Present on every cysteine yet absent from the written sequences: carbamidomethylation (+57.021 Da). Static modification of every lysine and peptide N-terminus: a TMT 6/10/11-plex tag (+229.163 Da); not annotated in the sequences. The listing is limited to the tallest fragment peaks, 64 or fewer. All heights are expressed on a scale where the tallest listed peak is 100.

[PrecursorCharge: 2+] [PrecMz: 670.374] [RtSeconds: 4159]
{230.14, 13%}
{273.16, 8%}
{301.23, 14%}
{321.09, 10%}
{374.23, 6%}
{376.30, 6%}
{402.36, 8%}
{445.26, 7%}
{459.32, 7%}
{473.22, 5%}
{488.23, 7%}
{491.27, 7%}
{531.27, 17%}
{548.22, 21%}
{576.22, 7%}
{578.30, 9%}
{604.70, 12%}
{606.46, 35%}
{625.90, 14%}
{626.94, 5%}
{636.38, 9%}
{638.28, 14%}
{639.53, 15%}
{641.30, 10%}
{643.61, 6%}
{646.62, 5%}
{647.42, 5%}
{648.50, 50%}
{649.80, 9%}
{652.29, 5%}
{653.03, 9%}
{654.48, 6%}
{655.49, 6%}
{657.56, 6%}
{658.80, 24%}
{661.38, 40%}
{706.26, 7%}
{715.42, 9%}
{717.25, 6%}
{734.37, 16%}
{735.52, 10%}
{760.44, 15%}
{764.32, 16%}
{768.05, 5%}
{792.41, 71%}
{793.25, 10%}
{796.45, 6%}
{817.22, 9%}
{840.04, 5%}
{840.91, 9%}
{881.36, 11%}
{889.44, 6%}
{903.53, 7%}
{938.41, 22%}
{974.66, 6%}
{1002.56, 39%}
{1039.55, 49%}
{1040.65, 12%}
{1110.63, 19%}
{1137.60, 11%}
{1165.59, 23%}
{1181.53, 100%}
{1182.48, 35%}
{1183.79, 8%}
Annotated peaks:
| m/z | ion |
|---|---|
| 548.22 | y4 |
| 734.37 | y5 |
| 881.36 | y6 |
| 938.41 | y7 |
| 1039.55 | y8 |
| 301.23 | b1 |
| 402.36 | b2 |
| 459.32 | b3 |
| 606.46 | b4 |
| 792.41 | b5 |
| 889.44 | b6 |
| 1002.56 | b7 |
| 1165.59 | b8 |
| 321.09 | y2-NH3 |
| 531.27 | y4-NH3 |
| 273.16 | a1 |
| 374.23 | a2 |
| 578.30 | a4 |
| 1137.60 | a8 |
| 661.38 | parent-H2O(2+) |
| 793.25 | b5+i |
| 1040.65 | y8+i |
Rank 1: ATGFWPLYR
Estimated probability: 0.99
Modifications: only the fixed ones | Molecular formula: C63[13C]4H95N14[15N]O14 | Calculated monoisotopic mass: 1338.7287 Da | Explained intensity: 45% | Cleavages seen: 8 of 8 | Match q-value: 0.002 | Protein: Probable pyruvate-flavodoxin oxidoreductase (ydbK, P52647) | Species: Escherichia coli | Observed mass: 1338.733 Da | Order not shown by the fragments: none

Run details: The sample under study is from Escherichia coli. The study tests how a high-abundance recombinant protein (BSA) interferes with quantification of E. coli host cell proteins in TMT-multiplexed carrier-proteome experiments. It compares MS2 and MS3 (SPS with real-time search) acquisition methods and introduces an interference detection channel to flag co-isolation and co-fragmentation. The sample: strain: DH5-alpha; material: cell lysate digest; medium: LB broth. The sample was digested using trypsin. Mass spectrometer: Orbitrap Fusion. Fragmentation method: CID. Fragments were measured at unit resolution, so match them within 0.5 m/z.